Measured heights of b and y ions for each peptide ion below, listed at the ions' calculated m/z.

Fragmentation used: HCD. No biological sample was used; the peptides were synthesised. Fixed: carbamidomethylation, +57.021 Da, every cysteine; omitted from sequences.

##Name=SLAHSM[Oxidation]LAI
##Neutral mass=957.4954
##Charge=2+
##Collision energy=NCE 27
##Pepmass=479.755
MZ|relative abundance %|label
132.102|64.1|y1
201.123|9.1|b2
203.139|32.3|y2
272.160|3.2|b3
316.223|1.7|y3
322.147|24.1|b6++
378.689|29.8|b7++
409.219|6.0|b4
414.208|15.2|b8++
496.251|5.3|b5
643.287|58.3|b6
756.371|100.0|b7
758.387|4.5|y7
827.408|61.3|b8

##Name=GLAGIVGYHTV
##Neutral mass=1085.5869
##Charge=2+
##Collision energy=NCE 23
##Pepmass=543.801
MZ|relative abundance %|label
118.086|0.6|y1
171.113|30.1|b2
219.134|2.2|y2
242.150|21.9|b3
299.171|24.9|b4
338.177|2.9|y6++
356.193|5.5|y3
394.719|3.0|y7++
412.255|29.4|b5
423.229|0.7|y8++
458.748|13.7|y9++
511.324|13.8|b6
515.290|0.7|y10++
519.256|7.3|y4
568.345|2.3|b7
576.278|56.6|y5
675.346|100.0|y6
731.409|0.9|b8
788.430|12.5|y7
845.452|42.7|y8
868.468|2.7|b9
916.489|40.7|y9

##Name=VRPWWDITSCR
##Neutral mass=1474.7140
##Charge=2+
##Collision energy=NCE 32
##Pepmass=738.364
MZ|relative abundance %|label
175.119|27.2|y1
256.177|46.5|b2
523.229|10.0|y4
610.779|22.1|y9++
636.313|71.4|y5
688.830|4.5|y10++
751.340|12.2|y6
840.415|64.3|b6
937.420|30.7|y7
953.499|5.3|b7
1054.547|3.4|b8
1123.499|5.6|y8
1220.552|100.0|y9
1301.609|4.3|b10

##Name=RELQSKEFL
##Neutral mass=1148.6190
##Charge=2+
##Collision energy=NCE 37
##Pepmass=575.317
MZ|relative abundance %|label
132.102|17.6|y1
264.150|2.0|b4++
279.170|41.2|y2
286.151|11.3|b2
307.666|0.5|b5++
371.714|3.2|b6++
399.235|22.4|b3
408.213|0.7|y3
436.235|100.0|b7++
509.769|23.9|b8++
527.294|68.5|b4
536.308|2.0|y4
614.326|70.7|b5
623.340|1.2|y5
742.421|63.9|b6
751.398|2.1|y6
871.463|31.9|b7
1018.532|1.5|b8